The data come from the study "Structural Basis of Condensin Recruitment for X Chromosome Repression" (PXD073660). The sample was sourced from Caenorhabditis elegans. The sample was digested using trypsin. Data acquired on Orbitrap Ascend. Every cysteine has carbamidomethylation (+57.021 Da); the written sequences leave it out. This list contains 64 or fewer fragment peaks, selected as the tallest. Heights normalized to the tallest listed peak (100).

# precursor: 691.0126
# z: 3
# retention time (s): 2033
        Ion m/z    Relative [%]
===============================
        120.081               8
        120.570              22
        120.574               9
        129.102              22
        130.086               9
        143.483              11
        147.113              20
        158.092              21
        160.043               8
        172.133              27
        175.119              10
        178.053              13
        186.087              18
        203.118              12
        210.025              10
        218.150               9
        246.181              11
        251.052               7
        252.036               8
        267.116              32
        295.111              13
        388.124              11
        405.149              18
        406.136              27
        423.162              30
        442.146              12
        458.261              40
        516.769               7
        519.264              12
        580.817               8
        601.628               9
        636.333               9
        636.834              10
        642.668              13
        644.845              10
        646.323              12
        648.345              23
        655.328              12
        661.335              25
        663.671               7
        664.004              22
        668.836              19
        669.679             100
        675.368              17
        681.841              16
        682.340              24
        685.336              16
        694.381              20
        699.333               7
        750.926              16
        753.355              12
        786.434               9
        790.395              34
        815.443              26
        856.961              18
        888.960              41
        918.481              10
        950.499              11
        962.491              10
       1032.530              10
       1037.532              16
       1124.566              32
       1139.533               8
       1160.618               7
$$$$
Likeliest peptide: M[+15.9949]FM[+15.9949]ELVQKNKDSIEQAK
Chance of being right: 99%
Mods: oxidation on M1 and oxidation on M3
Chemical formula: C88H147N23O30S2
Calculated monoisotopic mass: 2070.0126 Da
Precursor error: +1.6 ppm
Share of listed intensity explained: 45%
Bonds covered: 13 of 16
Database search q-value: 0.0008
Protein match: Chromosome condensation protein dpy-27 (dpy-27, P48996)
Residues: 906-922
Measured neutral mass: 2070.016 Da
Stretches of unproven order: S12-Q15
Fragment assignments: 147.113 -> y1, 218.150 -> y2, 675.368 -> y6, 790.395 -> y7, 918.481 -> y8, 1032.530 -> y9, 516.769 -> y9++, 1160.618 -> y10, 580.817 -> y10++, 644.845 -> y11++, 694.381 -> y12++, 750.926 -> y13++, 815.443 -> y14++, 888.960 -> y15++, 962.491 -> y16++, 295.111 -> b2, 442.146 -> b3, 129.102 -> y1-H2O, 130.086 -> y1-NH3, 636.333 -> y11-NH3++, 856.961 -> y15-CH4SO++, 267.116 -> a2, 669.679 -> precursor-CH4SO+++, 685.336 -> precursor-NH3+++, 120.081 -> F immonium, 636.834 -> y11-NH3++ isotope